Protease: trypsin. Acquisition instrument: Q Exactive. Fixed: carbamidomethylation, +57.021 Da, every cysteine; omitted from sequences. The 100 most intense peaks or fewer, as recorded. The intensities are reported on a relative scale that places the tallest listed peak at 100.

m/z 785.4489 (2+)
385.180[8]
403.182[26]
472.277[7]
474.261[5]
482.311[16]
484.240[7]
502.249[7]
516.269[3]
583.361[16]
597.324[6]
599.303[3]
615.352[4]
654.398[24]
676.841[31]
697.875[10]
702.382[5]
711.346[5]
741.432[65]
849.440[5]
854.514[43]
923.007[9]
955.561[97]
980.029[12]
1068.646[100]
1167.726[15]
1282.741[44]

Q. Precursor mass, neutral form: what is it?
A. 1568.883 Da, obtained as 2 × (m/z − 1.00728).

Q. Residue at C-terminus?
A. R, that is, arginine.

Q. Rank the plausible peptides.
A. {"TSVDVLTLSATPIPR": 0.99}

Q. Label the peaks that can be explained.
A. y_4 (482.311), y_5 (583.361), y_6 (654.398), y_7 (741.432), y_8 (854.514), y_9 (955.561), y_10 (1068.646), y_11 (1167.726), y_12 (1282.741), b_4 (403.182), b_5 (502.249), b_5-H2O (484.240), b_6-H2O (597.324), a_5 (474.261)

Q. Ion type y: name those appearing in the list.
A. y4, y5, y6, y7, y8, y9, y10, y11 and y12.